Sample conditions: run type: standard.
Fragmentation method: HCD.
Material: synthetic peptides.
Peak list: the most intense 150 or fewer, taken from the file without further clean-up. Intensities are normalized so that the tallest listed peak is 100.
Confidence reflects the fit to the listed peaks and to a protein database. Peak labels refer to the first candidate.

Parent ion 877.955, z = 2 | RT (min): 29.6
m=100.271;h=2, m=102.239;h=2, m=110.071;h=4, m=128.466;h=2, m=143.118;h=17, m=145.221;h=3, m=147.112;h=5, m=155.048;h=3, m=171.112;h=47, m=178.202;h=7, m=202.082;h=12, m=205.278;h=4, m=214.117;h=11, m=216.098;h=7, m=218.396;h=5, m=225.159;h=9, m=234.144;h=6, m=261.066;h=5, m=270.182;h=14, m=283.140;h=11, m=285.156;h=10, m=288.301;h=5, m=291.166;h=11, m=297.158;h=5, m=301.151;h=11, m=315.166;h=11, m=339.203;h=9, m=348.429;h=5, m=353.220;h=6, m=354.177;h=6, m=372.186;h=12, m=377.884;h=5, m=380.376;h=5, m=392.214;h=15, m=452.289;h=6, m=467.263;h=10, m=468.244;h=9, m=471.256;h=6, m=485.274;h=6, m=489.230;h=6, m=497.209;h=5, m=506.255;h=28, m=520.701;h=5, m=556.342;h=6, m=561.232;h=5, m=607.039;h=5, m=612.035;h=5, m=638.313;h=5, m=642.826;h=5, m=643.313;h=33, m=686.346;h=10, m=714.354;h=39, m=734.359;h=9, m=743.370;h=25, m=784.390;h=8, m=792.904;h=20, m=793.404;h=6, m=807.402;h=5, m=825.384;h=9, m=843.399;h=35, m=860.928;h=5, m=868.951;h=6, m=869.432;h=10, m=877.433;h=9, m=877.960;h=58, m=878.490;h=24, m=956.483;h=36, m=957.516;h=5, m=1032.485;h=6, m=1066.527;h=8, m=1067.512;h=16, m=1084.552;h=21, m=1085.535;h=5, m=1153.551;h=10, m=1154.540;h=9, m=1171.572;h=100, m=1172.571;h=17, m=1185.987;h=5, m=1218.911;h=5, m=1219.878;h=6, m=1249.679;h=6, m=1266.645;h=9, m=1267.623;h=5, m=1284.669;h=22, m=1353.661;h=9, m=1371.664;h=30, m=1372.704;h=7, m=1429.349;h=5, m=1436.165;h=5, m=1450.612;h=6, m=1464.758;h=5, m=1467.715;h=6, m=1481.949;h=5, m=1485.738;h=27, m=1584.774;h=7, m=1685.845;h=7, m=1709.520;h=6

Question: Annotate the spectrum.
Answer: 110.071 [imm H]; 143.118 [a2]; 147.112 [y1]; 171.112 [b2]; 202.082 [internal NS]; 214.117 [internal VN]; 216.098 [internal SQ]; 234.144 [y2]; 270.182 [b3]; 283.140 [internal VNS-H2O]; 285.156 [internal AVN]; 291.166 [y3]; 297.158 [internal NSL-H2O]; 301.151 [internal VNS]; 315.166 [internal NSL]; 372.186 [internal AVNS]; 392.214 [y4]; 471.256 [b5]; 489.230 [y5-NH3]; 506.255 [y5]; 642.826 [y12^2]; 643.313 [y6]; 686.346 [y13^2]; 714.354 [y7]; 734.359 [y14-H2O^2]; 743.370 [y14^2]; 784.390 [y15-NH3^2]; 792.904 [y15^2]; 793.404 [y15^2 M+1]; 825.384 [y8-H2O]; 843.399 [y8]; 868.951 [parent-H2O^2]; 869.432 [parent-NH3^2]; 877.960 [parent^2]; 956.483 [y9]; 1066.527 [y10-H2O]; 1067.512 [y10-NH3]; 1084.552 [y10]; 1153.551 [y11-H2O]; 1154.540 [y11-NH3]; 1171.572 [y11]; 1172.571 [y11 M+1]; 1266.645 [y12-H2O]; 1267.623 [y12-NH3]; 1284.669 [y12]; 1353.661 [y13-H2O]; 1371.664 [y13]; 1464.758 [b14]; 1467.715 [y14-H2O]; 1485.738 [y14]; 1584.774 [y15]

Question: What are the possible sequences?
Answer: VAVNSLSQLEAHNTGSK
Posterior probability: 99%

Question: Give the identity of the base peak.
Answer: Identity of m/z 1171.572: y11 - the last 11 residues (SQLEAHNTGSK), charge 1+.